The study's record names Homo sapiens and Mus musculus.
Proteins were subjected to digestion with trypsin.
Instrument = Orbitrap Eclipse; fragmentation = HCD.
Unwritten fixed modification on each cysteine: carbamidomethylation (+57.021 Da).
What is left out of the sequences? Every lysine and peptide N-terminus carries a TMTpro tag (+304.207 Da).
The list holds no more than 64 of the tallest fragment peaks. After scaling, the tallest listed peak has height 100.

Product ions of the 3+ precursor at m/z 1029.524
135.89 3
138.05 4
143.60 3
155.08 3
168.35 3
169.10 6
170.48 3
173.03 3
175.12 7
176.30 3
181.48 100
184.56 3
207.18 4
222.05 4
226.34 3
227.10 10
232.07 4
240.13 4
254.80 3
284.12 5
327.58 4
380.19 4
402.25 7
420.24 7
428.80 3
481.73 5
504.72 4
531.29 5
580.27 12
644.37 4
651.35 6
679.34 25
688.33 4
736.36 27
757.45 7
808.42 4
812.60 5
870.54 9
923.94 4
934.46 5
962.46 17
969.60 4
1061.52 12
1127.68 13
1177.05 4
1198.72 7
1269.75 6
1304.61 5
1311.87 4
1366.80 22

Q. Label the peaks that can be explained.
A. 175.12 is y1 +R | 402.25 is y3 +NL | 531.29 is y4 +E | 644.37 is y5 +L | 757.45 is y6 +L | 870.54 is y7 +I | 969.60 is y8 +V | 1127.68 is y10 +GT | 1198.72 is y11 +A | 1269.75 is y12 +A | 1366.80 is y13 +P | 420.24 is b1 +D | 580.27 is b2 +C | 679.34 is b3 +V | 736.36 is b4 +G | 962.46 is b6 +PE | 1061.52 is b7 +V | 1304.61 is b9 +EN | 651.35 is a3 | 934.46 is a6 | 155.08 is int GP | 169.10 is int PA | 227.10 is int PE | 232.07 is int AC | 240.13 is int PAA | 284.12 is int GPE

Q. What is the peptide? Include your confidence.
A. DCVGPEVENACANPAAGTVILLENLR (very strong, 99%)